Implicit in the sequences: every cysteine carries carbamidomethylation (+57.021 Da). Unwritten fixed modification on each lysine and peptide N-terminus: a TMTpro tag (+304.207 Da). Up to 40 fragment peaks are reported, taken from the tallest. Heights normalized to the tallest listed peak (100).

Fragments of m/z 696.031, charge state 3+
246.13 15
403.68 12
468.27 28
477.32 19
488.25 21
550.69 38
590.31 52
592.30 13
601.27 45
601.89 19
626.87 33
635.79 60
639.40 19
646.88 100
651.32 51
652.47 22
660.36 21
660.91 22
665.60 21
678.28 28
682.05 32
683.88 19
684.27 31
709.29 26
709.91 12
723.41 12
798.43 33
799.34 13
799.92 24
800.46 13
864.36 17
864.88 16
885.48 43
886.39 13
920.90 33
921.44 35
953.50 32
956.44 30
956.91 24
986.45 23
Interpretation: ALSFTEFTSFYELAR
Estimated confidence: 99%
Not ruled out: none
Calculated monoisotopic mass: 2085.0743 Da
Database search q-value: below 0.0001
Neutral mass: 2085.071 Da
Order not fixed by the main ion series: A1-F4, T5-E6
Labelled peaks:
y2 246.13
y4 488.25
b7 2+ 550.69
b8-H2O 2+ 592.30
b8 2+ 601.27
b9-H2O 2+ 635.79
y5 651.32
y5 isotope 652.47
y11 2+ 682.05
b4 723.41
y6 798.43
b12 2+ 864.36
y7 885.48
y7 isotope 886.39
b13 2+ 921.44
b6 953.50
b14 2+ 956.44
y8 986.45

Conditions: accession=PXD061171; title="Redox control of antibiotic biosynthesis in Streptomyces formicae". Sample origin: Streptomyces formicae. Experimental condition: material: whole-cell biomass; medium: SFM agar; time: 5 days growth. The protease here was trypsin. Which instrument and fragmentation? Orbitrap Eclipse and CID. Low-resolution MS/MS; allow 0.5 m/z on fragment masses.